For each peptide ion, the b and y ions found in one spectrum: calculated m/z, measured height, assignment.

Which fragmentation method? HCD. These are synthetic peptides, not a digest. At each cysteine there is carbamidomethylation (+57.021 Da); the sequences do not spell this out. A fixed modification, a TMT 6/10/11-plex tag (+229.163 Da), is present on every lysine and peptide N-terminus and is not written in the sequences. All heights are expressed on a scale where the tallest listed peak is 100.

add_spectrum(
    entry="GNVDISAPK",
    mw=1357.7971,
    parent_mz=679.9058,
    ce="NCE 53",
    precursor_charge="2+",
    MZ=[287.192, 316.202, 376.276, 401.235, 473.328, 500.303, 544.366, 615.330, 631.398, 728.414, 815.446],
    height=[35, 9, 22, 55, 35, 16, 3, 100, 2, 6, 6],
    ion=["b1", "y4(2+)", "y1", "b2", "y2", "b3", "y3", "b4", "y4", "b5", "b6"]
)

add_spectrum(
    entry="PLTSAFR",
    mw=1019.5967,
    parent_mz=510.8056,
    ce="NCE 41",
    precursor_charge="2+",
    MZ=[175.119, 322.187, 393.224, 440.307, 480.257, 541.355, 581.304, 628.387, 694.388, 699.424],
    height=[100, 4, 6, 27, 6, 23, 15, 36, 15, 29],
    ion=["y1", "y2", "y3", "b2", "y4", "b3", "y5", "b4", "y6", "b5"]
)

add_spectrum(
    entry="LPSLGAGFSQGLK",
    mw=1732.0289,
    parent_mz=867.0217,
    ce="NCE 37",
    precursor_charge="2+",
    MZ=[343.254, 376.276, 440.307, 489.360, 527.339, 546.381, 603.856, 640.423, 674.440, 695.898, 697.445, 761.472, 768.482, 825.503, 908.540, 965.562, 972.572, 1036.599, 1059.604, 1093.620, 1187.662, 1206.704, 1244.684, 1293.736, 1357.768, 1390.789],
    height=[100, 44, 4, 9, 14, 32, 1, 10, 12, 11, 8, 24, 6, 6, 7, 17, 4, 7, 3, 20, 3, 6, 3, 5, 3, 46],
    ion=["b1", "y1", "b2", "y2", "b3", "y3", "y10(2+)", "b4", "y4", "y12(2+)", "b5", "y5", "b6", "b7", "y6", "y7", "b8", "y8", "b9", "y9", "b10", "y10", "b11", "y11", "b12", "y12"]
)

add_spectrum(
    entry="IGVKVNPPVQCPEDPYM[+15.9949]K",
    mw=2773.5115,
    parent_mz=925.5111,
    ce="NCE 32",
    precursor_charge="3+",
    MZ=[343.254, 376.276, 392.217, 400.276, 428.805, 449.731, 478.339, 499.344, 523.311, 535.360, 562.778, 583.887, 632.413, 642.794, 681.947, 686.374, 745.977, 783.427, 825.992, 853.410, 856.602, 874.518, 939.040, 955.670, 996.553, 1069.713, 1124.550, 1166.766, 1284.580, 1362.887, 1490.946],
    height=[10, 16, 6, 5, 12, 3, 14, 6, 7, 100, 12, 45, 3, 10, 43, 3, 50, 67, 41, 29, 10, 2, 8, 15, 27, 56, 20, 2, 6, 2, 3],
    ion=["b1", "y1", "y4(2+)", "b2", "b4(2+)", "y5(2+)", "b5(2+)", "b3", "y2", "b6(2+)", "y7(2+)", "b7(2+)", "b8(2+)", "y8(2+)", "b9(2+)", "y3", "b10(2+)", "y4", "b11(2+)", "y12(2+)", "b4", "b12(2+)", "b13(2+)", "b5", "b14(2+)", "b6", "y7", "b7", "y8", "b9", "b10"]
)

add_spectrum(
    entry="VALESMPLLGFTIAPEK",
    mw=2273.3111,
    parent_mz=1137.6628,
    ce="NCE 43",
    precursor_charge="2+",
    MZ=[329.239, 376.276, 400.276, 505.318, 513.360, 602.371, 642.402, 673.408, 729.434, 786.492, 860.475, 887.540, 957.528, 1034.608, 1070.612, 1091.630, 1183.696, 1204.714, 1240.717, 1414.851],
    height=[74, 58, 100, 8, 48, 90, 73, 36, 72, 5, 35, 4, 5, 2, 10, 4, 3, 1, 2, 1],
    ion=["b1", "y1", "b2", "y2", "b3", "y3", "b4", "y4", "b5", "y5", "b6", "y6", "b7", "y7", "b8", "y8", "b9", "y9", "b10", "y11"]
)